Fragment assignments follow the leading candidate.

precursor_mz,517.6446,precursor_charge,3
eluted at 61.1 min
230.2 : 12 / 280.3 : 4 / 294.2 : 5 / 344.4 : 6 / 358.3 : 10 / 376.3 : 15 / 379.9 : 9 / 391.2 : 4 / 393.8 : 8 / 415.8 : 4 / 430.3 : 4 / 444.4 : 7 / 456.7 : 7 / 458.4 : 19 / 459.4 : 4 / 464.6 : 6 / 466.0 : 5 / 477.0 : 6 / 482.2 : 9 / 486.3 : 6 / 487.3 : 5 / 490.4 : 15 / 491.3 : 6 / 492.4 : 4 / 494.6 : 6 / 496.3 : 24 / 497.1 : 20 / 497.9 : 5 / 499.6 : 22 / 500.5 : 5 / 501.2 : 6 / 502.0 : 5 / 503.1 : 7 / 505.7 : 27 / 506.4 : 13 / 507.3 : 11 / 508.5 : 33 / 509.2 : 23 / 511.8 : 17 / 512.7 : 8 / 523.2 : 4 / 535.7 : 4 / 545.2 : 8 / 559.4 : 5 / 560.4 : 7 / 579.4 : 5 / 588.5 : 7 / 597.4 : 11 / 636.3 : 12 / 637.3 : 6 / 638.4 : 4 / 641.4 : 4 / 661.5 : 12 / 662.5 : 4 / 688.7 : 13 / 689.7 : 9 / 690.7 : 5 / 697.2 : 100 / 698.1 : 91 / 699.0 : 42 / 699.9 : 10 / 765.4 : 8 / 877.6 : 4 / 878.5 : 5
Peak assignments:
  376.3 y1 +K(+229.16)
  636.3 y3 +EM
  765.4 y4 +E
  393.8 b3++ +(+229.16)-K(+229.16)QA
  458.4 b4++ +E
  588.5 b6++ +EM
  490.4 y2-NH3
  559.4 a1
  358.3 y1-H2O or b2++
  511.8 precursor-H2O+++
  491.3 y2-NH3 isotope
  637.3 y3 isotope
Top candidate: (+229.16)-K(+229.16)QAEEMK(+229.16) [99%]
Modifications: a TMT 6/10/11-plex tag on the N-terminus, a TMT 6/10/11-plex tag on K1 and a TMT 6/10/11-plex tag on K7
Precursor error: +0.9 ppm
Matched intensity: 16%
Backbone bonds with an ion: 3 of 6
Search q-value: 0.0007
Source protein: EF-hand domain-containing protein D2 (EFHD2, Q96C19)

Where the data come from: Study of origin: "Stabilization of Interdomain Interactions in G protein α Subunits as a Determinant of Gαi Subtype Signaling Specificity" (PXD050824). The sample derives from Homo sapiens. On-bead tryptic digestion of proximity-labeled proteins, TMT 11-plex labeling, high-pH reversed-phase fractionation into eight fractions; nanoLC C18 50 cm, Orbitrap Fusion with multinotch SPS-MS3 quantitation. Proteolysis: trypsin. Recorded with CID fragmentation (instrument: Orbitrap Fusion). MS2 resolution: low (0.5 m/z tolerance).